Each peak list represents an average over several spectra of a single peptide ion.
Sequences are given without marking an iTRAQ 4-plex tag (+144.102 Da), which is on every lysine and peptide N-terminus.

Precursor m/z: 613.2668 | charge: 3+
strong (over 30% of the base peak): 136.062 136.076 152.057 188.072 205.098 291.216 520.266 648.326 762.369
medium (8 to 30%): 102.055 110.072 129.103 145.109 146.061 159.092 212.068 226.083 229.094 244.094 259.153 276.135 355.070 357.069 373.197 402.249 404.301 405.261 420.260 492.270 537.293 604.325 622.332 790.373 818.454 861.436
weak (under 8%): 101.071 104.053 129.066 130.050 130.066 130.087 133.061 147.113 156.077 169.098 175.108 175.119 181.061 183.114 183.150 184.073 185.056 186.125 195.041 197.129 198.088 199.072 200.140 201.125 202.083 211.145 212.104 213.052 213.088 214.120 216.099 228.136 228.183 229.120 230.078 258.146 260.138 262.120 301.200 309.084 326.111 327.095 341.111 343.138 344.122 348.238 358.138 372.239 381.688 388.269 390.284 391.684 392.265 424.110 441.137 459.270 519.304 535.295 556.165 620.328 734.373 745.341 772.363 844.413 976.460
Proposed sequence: NNFQNVDDNNNEAW
Est. probability: 99%
PTMs: only the fixed ones
Molecular formula: C74[13C]3H108N23[15N]O29
Calculated monoisotopic mass: 1836.7785 Da
Peaks accounted for:
  762.369 b5
  205.098 y1
  648.326 b4
  520.266 b3
  373.197 b2
  159.092 Imm-W
  102.055 Imm-E
  492.270 a3
  259.153 b1
  145.109 cleaved tag
  276.135 y2
  861.436 b6
  745.341 b5-NH3
  101.071 Imm-Q
  620.328 a4
  976.460 b7
  734.373 a5
  344.122 internal-DNN
  844.413 b6-NH3
  343.138 internal-NNN
  358.138 internal-NNE

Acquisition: Taxon: Plasmodium falciparum. MS2 fragmentation method: HCD.